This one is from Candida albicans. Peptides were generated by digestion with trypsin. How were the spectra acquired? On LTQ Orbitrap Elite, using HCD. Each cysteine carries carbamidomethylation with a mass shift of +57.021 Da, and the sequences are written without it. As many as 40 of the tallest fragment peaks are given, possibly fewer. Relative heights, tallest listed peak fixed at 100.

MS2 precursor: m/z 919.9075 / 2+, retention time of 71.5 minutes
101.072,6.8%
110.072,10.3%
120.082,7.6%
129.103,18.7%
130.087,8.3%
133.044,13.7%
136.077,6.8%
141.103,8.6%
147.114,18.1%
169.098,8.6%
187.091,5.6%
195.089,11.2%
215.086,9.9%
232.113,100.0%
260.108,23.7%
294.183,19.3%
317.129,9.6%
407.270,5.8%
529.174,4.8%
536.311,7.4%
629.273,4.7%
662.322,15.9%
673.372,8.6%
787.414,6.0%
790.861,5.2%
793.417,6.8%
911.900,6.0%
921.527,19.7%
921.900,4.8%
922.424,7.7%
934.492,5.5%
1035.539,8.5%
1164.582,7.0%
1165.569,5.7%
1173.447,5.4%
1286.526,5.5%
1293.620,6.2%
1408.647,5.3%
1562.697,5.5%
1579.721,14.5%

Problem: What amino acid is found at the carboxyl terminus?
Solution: K, that is, lysine.

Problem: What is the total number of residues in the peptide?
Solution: It contains 15 residues.

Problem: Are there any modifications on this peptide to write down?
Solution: No, none.

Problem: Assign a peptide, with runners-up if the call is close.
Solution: CVGNDEETFNHEIFK
Conf.: confident, 99%
Lower-ranked matches: none close

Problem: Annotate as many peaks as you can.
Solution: a2 (232.11); b2 (260.11); y2 (294.18); y1-H2O (129.10); y1 (147.11); y13 (1579.72); a1 (133.04); H immonium (110.07); b3 (317.13); y5 (673.37); y8 (1035.54); y1-NH3 (130.09); F immonium (120.08); y4 (536.31); y9 (1164.58); y10 (1293.62); y6 (787.41); y3 (407.27); y7 (934.49); y13-NH3 (1562.70); y11 (1408.65); b5-NH3 (529.17)

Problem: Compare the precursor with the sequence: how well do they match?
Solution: The calculated value is m/z 919.9043, and the resulting error is +3.4 ppm.

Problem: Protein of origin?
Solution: Methyltransferase type 11 domain-containing protein (CAALFM_C301120WA, Q5A9X0), residues 176 to 190.

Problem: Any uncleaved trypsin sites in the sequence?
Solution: Zero.

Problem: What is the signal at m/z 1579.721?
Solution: Assignment for m/z 1579.721: y13, i.e. the last 13 residues (GNDEETFNHEIFK), charge 1+.